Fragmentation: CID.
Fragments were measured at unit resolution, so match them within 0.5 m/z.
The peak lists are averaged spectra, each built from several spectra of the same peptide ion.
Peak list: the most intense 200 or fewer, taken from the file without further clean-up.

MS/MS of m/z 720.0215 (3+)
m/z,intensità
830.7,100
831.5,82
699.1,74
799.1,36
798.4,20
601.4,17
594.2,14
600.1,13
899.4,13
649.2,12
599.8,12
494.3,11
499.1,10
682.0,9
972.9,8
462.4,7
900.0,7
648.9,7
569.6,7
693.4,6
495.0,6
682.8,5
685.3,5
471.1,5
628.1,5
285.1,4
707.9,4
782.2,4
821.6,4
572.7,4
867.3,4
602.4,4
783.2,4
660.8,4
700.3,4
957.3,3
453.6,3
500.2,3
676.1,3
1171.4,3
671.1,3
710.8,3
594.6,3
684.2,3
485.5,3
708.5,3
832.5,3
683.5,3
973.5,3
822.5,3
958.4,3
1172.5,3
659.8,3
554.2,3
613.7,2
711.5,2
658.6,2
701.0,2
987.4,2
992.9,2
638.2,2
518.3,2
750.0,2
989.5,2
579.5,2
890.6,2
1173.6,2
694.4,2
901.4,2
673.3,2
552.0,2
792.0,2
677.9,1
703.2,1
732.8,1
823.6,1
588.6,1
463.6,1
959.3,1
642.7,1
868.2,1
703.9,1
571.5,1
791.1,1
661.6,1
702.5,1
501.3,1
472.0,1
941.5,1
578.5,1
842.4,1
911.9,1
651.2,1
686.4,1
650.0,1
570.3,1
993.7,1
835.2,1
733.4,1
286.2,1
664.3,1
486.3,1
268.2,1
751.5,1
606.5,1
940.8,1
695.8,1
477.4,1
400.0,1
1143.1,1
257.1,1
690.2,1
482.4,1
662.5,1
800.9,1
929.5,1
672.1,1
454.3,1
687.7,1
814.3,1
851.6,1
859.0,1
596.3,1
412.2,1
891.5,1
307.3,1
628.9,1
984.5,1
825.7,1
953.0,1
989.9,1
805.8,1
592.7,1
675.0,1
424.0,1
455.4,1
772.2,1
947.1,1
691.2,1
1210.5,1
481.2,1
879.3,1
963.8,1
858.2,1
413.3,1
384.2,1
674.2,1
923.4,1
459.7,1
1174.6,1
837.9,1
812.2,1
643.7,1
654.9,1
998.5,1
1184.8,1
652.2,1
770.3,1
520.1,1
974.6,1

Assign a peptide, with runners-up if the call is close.
DVFHPVFDVDQQGRPVM[+15.9949]R, probability 0.99

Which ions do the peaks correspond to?
987.4 = y8, 494.3 = y8++, 601.4 = y10++, 830.7 = y14++, 899.4 = y15++, 600.1 = y15+++, 682.0 = y17+++, 499.1 = b4, 957.3 = b8, 1171.4 = b10, 1172.5 = b10 13C